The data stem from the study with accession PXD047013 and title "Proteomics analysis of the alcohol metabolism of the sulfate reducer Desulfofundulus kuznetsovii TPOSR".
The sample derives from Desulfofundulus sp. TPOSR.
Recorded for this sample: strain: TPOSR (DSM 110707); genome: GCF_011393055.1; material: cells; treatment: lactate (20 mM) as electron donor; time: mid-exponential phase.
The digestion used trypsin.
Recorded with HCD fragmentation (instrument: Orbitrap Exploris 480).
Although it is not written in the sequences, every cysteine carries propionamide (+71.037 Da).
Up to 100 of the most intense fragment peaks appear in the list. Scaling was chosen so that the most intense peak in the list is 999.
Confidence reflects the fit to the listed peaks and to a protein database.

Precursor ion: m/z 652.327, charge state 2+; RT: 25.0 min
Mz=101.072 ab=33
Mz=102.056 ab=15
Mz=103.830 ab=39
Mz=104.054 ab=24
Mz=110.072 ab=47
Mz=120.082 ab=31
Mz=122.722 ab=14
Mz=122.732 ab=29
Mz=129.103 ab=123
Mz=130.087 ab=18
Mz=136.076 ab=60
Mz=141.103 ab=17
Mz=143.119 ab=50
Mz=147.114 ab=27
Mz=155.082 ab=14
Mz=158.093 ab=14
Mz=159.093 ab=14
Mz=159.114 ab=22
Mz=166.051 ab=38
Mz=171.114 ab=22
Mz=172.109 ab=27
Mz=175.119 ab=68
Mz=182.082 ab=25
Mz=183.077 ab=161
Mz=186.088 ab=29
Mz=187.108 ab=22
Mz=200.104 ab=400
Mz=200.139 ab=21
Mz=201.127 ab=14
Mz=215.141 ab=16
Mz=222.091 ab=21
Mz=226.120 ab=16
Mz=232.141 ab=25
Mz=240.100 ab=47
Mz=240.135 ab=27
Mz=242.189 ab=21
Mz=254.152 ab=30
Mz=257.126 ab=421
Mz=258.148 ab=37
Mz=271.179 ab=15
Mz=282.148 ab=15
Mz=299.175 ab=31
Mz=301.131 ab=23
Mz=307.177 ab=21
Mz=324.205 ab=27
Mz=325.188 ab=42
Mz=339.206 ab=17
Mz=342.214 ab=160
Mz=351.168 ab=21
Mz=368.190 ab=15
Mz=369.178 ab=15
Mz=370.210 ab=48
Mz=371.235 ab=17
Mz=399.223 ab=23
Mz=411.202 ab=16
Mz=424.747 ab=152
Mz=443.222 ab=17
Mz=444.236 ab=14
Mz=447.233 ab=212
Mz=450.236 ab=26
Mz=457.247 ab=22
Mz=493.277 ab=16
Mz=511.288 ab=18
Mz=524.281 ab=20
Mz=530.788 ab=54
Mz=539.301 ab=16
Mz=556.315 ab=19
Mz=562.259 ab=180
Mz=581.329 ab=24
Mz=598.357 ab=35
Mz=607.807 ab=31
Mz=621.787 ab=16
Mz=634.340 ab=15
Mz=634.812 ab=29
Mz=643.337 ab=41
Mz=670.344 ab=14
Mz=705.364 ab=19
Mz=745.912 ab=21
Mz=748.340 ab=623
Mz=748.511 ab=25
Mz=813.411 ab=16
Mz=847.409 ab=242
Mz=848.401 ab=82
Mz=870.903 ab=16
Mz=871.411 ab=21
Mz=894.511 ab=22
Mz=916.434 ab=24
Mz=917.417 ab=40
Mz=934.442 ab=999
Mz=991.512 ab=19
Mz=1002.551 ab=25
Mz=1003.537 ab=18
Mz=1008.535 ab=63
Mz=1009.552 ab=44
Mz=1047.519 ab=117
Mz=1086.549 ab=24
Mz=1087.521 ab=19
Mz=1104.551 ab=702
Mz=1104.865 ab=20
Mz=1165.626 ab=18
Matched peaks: 175.119 (y1 +R); 232.141 (y2 +G); 447.233 (y4 +SQ); 562.259 (y5 +D); 748.340 (y6 +W); 847.409 (y7 +V); 934.442 (y8 +S); 1047.519 (y9 +I); 1104.551 (y10 +G); 200.104 (b2 +AQ); 257.126 (b3 +G); 370.210 (b4 +I); 457.247 (b5 +S); 556.315 (b6 +V); 158.093 (y1-NH3); 916.434 (y8-H2O); 917.417 (y8-NH3); 1087.521 (y10-NH3); 607.807 (y11-H2O++); 183.077 (b2-NH3); 240.100 (b3-NH3); 172.109 (a2); 342.214 (a4); 143.119 (internal-GI-CO); 159.114 (internal-SV-CO); 171.114 (internal-GI); 186.088 (internal-QG); 187.108 (internal-SV); 240.135 (internal-GIS-H2O); 258.148 (internal-GIS); 299.175 (internal-QGI); 101.072 (immonium Q); 159.093 (immonium W)
First choice: AQGISVWDSQGR
P(correct): 99%
Modified residues: none; Formula: C55H86N18O19; Monoisotopic mass: 1302.6317 Da; Share of listed intensity explained: 72%; Cleavages seen: 9 of 11; Source protein: Putrescine aminotransferase (SAMN02745219_02967, A0A1M6KTR8); Protein positions: 57-68; Measured neutral mass: 1302.639 Da; Residues the ladder does not order: A1-Q2, S9-Q10